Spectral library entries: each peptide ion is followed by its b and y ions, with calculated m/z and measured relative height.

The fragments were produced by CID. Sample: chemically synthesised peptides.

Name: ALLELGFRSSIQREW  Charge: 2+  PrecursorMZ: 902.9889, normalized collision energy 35
productMz=298.2125 int=4.0 id=b3
productMz=334.1397 int=1.4 id=y2
productMz=427.2551 int=6.7 id=b4
productMz=453.2274 int=0.5 id=y7++
productMz=490.2408 int=6.1 id=y3
productMz=494.2847 int=0.8 id=b9++
productMz=531.2780 int=1.5 id=y8++
productMz=540.3392 int=3.3 id=b5
productMz=594.3428 int=1.4 id=b11++
productMz=597.3607 int=8.5 id=b6
productMz=604.8122 int=3.4 id=y9++
productMz=618.2994 int=7.3 id=y4
productMz=633.3229 int=6.5 id=y10++
productMz=658.3721 int=1.2 id=b12++
productMz=689.8649 int=52.6 id=y11++
productMz=731.3835 int=7.4 id=y5
productMz=736.4226 int=51.8 id=b13++
productMz=744.4291 int=3.1 id=b7
productMz=754.3862 int=6.1 id=y12++
productMz=800.9439 int=100.0 id=b14++
productMz=810.9283 int=54.2 id=y13++
productMz=818.4155 int=14.3 id=y6
productMz=867.4703 int=11.0 id=y14++
productMz=905.4476 int=3.0 id=y7
productMz=987.5622 int=5.5 id=b9
productMz=1061.5487 int=2.4 id=y8
productMz=1074.5942 int=7.7 id=b10
productMz=1187.6783 int=13.1 id=b11
productMz=1208.6171 int=1.4 id=y9
productMz=1265.6385 int=1.8 id=y10
productMz=1315.7368 int=11.7 id=b12
productMz=1378.7227 int=0.7 id=y11
productMz=1471.8380 int=2.6 id=b13
productMz=1600.8806 int=0.2 id=b14
productMz=1620.8492 int=0.1 id=y13

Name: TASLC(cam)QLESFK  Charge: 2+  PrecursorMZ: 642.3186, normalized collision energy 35
productMz=173.0921 int=0.1 id=b2
productMz=260.1241 int=8.0 id=b3
productMz=294.1812 int=8.0 id=y2
productMz=312.1736 int=0.4 id=y5++
productMz=373.2082 int=4.7 id=b4
productMz=376.2029 int=0.1 id=y6++
productMz=381.2133 int=49.9 id=y3
productMz=510.2558 int=39.4 id=y4
productMz=533.2388 int=3.8 id=b5
productMz=591.7948 int=8.6 id=y10++
productMz=623.3399 int=21.0 id=y5
productMz=661.2974 int=3.2 id=b6
productMz=751.3985 int=34.3 id=y6
productMz=774.3815 int=10.6 id=b7
productMz=903.4241 int=17.4 id=b8
productMz=911.4291 int=100.0 id=y7
productMz=990.4561 int=4.4 id=b9
productMz=1024.5132 int=28.5 id=y8
productMz=1111.5452 int=71.2 id=y9
productMz=1137.5245 int=6.0 id=b10
productMz=1182.5823 int=0.5 id=y10

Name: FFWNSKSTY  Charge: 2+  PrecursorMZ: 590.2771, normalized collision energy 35
productMz=182.0812 int=8.3 id=y1
productMz=283.1288 int=5.0 id=y2
productMz=293.1476 int=0.4 id=y5++
productMz=295.1441 int=29.4 id=b2
productMz=370.1609 int=2.5 id=y3
productMz=405.7003 int=0.9 id=b6++
productMz=443.2087 int=7.1 id=y7++
productMz=449.2163 int=0.4 id=b7++
productMz=481.2234 int=13.5 id=b3
productMz=498.2558 int=6.9 id=y4
productMz=499.7402 int=8.0 id=b8++
productMz=516.7429 int=4.4 id=y8++
productMz=585.2878 int=2.1 id=y5
productMz=595.2664 int=0.8 id=b4
productMz=682.2984 int=6.6 id=b5
productMz=699.3308 int=25.2 id=y6
productMz=810.3933 int=6.6 id=b6
productMz=885.4101 int=100.0 id=y7
productMz=897.4254 int=6.3 id=b7
productMz=998.4730 int=25.9 id=b8
productMz=1032.4785 int=2.1 id=y8